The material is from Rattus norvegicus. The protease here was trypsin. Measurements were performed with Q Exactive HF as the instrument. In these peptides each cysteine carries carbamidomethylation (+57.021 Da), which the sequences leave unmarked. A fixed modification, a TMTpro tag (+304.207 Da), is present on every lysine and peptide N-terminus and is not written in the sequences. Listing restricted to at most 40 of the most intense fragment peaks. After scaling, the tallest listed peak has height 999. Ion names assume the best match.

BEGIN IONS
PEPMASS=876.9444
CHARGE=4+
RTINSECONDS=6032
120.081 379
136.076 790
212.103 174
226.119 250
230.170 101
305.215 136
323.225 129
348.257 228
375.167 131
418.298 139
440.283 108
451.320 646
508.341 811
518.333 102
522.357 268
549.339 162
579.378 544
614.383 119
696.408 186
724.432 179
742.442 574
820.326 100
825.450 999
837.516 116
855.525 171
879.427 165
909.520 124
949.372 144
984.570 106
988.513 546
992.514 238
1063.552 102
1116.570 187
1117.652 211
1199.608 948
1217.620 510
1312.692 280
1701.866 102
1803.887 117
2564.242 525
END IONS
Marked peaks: y1 (451.32) | y2 (508.34) | y3 (579.38) | y4 (742.44) | y5 (855.53) | y6 (984.57) | y13 (1803.89) | b1 (418.30) | b2 (549.34) | b3 (696.41) | b4 (825.45) | b5 (988.51) | b6 (1116.57) | b7 (1217.62) | b11 (1701.87) | y4-H2O (724.43) | b7-H2O (1199.61) | b8-H2O (1312.69) | internal PQ (226.12) | imm F (120.08) | imm Y (136.08) | tag ion (305.22)
Leading candidate: LMFEYQTLLEEPQYGENMEIYAGK (prob. 99%)
Modified residues: only the fixed ones
Monoisotopic mass: 3503.7490 Da
Matched intensity: 74%
Bonds covered: 14 of 23
Protein match: BRISC and BRCA1-A complex member 2 (Babam2, Q6P7Q1)
Location: 138-161
Taxon: Rattus norvegicus
Observed mass: 3503.748 Da
Residues the ladder does not order: L8-E11, P12-M18